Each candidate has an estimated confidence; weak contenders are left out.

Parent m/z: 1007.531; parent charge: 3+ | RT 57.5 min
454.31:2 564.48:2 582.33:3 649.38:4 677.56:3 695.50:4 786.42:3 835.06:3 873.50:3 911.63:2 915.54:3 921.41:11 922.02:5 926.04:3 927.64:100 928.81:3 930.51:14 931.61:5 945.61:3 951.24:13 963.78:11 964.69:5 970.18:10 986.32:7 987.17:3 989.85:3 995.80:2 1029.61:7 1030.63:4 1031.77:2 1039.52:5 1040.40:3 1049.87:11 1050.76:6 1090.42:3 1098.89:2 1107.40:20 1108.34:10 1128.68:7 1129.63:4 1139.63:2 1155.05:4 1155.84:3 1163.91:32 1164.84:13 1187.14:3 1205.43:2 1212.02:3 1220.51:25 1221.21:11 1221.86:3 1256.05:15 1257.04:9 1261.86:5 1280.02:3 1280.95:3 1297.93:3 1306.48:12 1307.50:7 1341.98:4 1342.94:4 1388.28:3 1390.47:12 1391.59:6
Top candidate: IGAPATAIIDTAGAEKADLIVVGSHGESGATK, near certain, 99%
PTMs: none
Monoisotopic mass: 3019.5826 Da
Intensity explained: 67%
Precursor neutral mass: 3019.571 Da
Explained peaks:
  564.48 b7-H2O
  582.33 b7
  649.38 y7
  695.50 b8
  786.42 y8
  835.06 y17(2+)
  873.50 y9
  921.41 y29-H2O(3+)
  927.64 y29(3+)
  930.51 y10
  931.61 y10 M+1
  951.24 y30(3+)
  963.78 y20(2+)
  970.18 y31(3+)
  1029.61 y11
  1030.63 y11 M+1
  1049.87 y22(2+)
  1107.40 y23(2+)
  1128.68 y12
  1129.63 y12 M+1
  1163.91 y24(2+)
  1220.51 y25(2+)
  1256.05 y26(2+)
  1306.48 y27(2+)
  1341.98 y28(2+)
  1390.47 y29(2+)

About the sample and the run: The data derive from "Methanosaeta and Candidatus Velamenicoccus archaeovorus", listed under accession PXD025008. The sample: run type: fraction series; organism: Methanosaeta and Candidatus Velamenicoccus archaeovorus (enrichment culture); material: cells; medium: methanogenic medium with limonene as carbon source; fraction: gel slice 10. The digestion used trypsin. The instrument was LTQ Orbitrap Velos, and the fragmentation method was CID. Low-resolution MS/MS; allow 0.5 m/z on fragment masses.